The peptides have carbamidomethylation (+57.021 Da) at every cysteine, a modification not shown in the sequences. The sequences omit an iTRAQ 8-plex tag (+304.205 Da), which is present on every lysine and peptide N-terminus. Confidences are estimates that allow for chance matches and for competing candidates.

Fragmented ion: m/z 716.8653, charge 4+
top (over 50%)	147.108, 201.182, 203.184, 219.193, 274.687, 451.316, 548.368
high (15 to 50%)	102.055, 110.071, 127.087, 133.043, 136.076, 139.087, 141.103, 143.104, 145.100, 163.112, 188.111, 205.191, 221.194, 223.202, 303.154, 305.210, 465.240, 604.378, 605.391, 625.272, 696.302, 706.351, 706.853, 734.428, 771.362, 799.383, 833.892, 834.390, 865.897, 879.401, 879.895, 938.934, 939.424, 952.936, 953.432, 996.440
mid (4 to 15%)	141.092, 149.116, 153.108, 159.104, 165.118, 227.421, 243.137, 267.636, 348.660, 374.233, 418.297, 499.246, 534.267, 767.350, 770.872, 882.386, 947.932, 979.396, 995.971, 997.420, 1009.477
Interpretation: CCAADD[Dehydrated]KEGCFLLEGPK (prob. 0.65) or CCAAD[Dehydrated]DKEGCFLLEGPK (prob. 0.25)
The fragments leave the site open.
Explained peaks, assuming the first: y1 = 451.32 | y2 = 548.37 | y2++ = 274.69 | y3 = 605.39 | y4 = 734.43 | b1 = 465.24 | b2 = 625.27 | b3 = 696.30 | b4 = 767.35 | b5 = 882.39 | b6 = 979.40 | b7++ = 706.35 | b8++ = 770.87 | b9++ = 799.38 | b10++ = 879.40 | b11++ = 952.94 | b12++ = 1009.48 | imm(E) = 102.06 | imm(C(cam)) = 133.04 | b7++ isotope = 706.85 | b11++ isotope = 953.43

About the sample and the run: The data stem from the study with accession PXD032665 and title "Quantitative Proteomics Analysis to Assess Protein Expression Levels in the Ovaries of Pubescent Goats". The sample was prepared from Capra hircus. Experimental condition: strain: Anhui white goat; material: ovary; itraq mix: prepubertal and pubertal ovaries. Peptides were generated by digestion with trypsin. Spectrometer: Q Exactive HF.